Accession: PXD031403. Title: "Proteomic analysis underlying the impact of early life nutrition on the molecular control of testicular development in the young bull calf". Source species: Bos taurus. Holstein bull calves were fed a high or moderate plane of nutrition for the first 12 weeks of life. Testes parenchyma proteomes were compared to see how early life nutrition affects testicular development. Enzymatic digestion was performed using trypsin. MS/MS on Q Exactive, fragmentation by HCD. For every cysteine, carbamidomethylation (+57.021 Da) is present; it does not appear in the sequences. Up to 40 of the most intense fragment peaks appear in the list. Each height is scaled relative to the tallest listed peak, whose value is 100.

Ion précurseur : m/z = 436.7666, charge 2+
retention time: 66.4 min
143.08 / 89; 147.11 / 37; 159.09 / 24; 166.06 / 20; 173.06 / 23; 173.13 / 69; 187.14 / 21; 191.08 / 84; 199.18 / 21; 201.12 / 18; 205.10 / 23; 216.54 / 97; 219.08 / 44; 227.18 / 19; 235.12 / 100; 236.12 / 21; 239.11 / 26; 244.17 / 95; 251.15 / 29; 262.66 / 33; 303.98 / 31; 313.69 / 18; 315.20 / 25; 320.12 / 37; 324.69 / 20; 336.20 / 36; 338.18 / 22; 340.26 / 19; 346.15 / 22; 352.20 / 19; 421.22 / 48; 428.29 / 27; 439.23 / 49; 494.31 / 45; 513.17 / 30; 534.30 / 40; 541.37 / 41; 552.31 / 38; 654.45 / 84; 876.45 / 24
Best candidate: SMLLLAPK
How sure: very strong
Mods: none; Molecular formula: C40H73N9O10S; Calculated monoisotopic mass: 871.5201 Da; Bonds covered: 6 of 7; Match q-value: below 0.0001; From protein: N-terminal kinase-like protein (SCYL1, A6QLH6); Measured neutral mass: 871.519 Da; Residues the ladder does not order: S1-M2
Labelled peaks:
| m/z | ion |
|---|---|
| 147.11 | y1 |
| 191.08 | a2 |
| 219.08 | b2 |
| 244.17 | y2 |
| 315.20 | y3 |
| 340.26 | int LLL |
| 428.29 | y4 |
| 541.37 | y5 |
| 654.45 | y6 |